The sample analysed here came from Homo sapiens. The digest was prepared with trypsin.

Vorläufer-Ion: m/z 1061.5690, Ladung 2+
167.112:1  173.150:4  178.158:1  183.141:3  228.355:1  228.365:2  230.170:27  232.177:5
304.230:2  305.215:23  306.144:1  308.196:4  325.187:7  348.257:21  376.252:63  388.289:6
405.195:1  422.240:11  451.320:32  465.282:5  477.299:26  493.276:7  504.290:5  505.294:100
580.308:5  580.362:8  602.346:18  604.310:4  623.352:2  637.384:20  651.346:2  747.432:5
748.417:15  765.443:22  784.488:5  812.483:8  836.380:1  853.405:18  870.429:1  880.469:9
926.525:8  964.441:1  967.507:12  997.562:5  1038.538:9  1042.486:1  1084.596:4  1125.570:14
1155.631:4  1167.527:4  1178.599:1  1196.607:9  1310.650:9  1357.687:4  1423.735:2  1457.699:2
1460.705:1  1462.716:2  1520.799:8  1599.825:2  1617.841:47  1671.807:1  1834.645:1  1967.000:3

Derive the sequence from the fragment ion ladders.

Taking the precursor at m/z 1061.5690 with its charge of 2+, we get a neutral mass of 2121.123 Da.

y fragments, read from the C-terminus, starting with one water and one proton (19.018):
y1 451.320: +432.302 = K(+304.21)
y2 580.362: +129.042 = E
y3 637.384: +57.022 = G
y4 765.443: +128.059 = Q
y5 880.469: +115.026 = D
y6 967.507: +87.038 = S
y7 1038.538: +71.031 = A
y8 1125.570: +87.032 = S
y9 1196.607: +71.037 = A
y10 1310.650: +114.043 = N
y11 1423.735: +113.085 = L/I
y12 1520.799: +97.064 = P
y13 1617.841: +97.042 = P
Remaining mass between the last y ion and MH+: 504.29 = a gap that could be A + E, after taking off the terminal +304.21

b series | from N-terminus | start H+ (1.007):
b1 376.252: +375.245 = A with the terminal +304.21
b2 505.294: +129.042 = E
b3 602.346: +97.052 = P
b5 812.483: +210.137 = a gap that could be L/I + P
b6 926.525: +114.042 = N
b7 997.562: +71.037 = A
b8 1084.596: +87.034 = S
b9 1155.631: +71.035 = A
b11 1357.687: +202.056 = a gap that could be D + S
b(n) 1671.807: +314.120 = a gap that could be Q + W
Gap between the last b ion and the whole peptide (MH+, less water): 432.31 = K(+304.21)

The spectrum is assigned to [TMTpro]-AEPPLNASASDQGEK[TMTpro], calculated mass 2121.120 Da. Telling L from I takes more than these masses.

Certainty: 99%
Marked peaks:
451.32: y1
580.36: y2
637.38: y3
765.44: y4
880.47: y5
967.51: y6
1038.54: y7
1125.57: y8
1196.61: y9
1310.65: y10
1423.74: y11
1520.80: y12
1617.84: y13
376.25: b1
505.29: b2
602.35: b3
812.48: b5
926.53: b6
997.56: b7
1084.60: b8
1155.63: b9
1357.69: b11
1671.81: b14
747.43: y4-H2O
748.42: y4-NH3
1178.60: y9-H2O
1599.83: y13-H2O
348.26: a1
477.30: a2
784.49: a5
308.20: PPL internal
325.19: PLN internal
422.24: PPLN internal
493.28: PPLNA internal
580.31: PPLNAS internal
305.22: cleaved tag